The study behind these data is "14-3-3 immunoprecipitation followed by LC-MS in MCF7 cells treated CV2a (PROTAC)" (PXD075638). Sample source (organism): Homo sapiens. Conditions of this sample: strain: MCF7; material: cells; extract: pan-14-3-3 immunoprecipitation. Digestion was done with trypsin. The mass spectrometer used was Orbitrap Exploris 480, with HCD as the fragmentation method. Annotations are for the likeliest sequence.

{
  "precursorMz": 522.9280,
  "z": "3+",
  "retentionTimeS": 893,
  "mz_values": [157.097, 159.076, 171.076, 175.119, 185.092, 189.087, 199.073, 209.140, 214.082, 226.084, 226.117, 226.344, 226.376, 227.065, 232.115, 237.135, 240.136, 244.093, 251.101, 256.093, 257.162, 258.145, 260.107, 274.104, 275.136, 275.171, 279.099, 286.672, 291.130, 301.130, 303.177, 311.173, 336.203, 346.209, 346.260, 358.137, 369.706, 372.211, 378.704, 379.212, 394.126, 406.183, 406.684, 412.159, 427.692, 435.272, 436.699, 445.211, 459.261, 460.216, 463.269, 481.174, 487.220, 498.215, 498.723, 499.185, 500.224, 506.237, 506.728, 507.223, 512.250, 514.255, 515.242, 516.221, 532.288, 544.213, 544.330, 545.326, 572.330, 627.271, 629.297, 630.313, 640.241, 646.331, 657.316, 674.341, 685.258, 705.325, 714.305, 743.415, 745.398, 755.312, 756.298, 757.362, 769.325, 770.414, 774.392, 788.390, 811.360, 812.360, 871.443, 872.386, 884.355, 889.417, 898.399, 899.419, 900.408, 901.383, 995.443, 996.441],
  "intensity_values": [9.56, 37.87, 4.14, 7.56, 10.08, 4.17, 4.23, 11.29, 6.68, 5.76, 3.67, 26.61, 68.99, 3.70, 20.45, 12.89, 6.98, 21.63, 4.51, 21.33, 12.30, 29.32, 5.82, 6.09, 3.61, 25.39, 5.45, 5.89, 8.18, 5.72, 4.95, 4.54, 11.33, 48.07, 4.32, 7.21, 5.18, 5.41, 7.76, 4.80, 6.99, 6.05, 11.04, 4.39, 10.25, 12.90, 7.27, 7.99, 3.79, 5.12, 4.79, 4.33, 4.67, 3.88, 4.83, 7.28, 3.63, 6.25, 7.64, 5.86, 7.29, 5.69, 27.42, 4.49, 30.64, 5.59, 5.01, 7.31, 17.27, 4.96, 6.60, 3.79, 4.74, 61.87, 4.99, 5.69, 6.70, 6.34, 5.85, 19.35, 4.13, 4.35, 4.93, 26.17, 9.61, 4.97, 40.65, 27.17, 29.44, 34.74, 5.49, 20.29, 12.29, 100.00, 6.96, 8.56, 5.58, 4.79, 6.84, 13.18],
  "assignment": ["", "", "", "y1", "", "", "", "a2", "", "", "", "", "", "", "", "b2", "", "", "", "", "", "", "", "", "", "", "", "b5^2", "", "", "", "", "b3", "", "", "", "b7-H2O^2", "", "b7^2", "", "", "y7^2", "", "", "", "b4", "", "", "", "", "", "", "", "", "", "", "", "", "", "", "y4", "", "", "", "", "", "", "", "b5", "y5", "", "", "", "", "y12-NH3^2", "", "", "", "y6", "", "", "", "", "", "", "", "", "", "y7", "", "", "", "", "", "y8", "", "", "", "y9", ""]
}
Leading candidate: HVVVHPSPSDYSSR
How sure: 90%
Modifications: none
Formula: C68H103N21O22
Theoretical neutral mass: 1565.7587 Da
Error: +2.2 ppm
Matched intensity: 13%
Cleavages seen: 10 of 13
Residues the ladder does not order: H1-V2, Y11-S13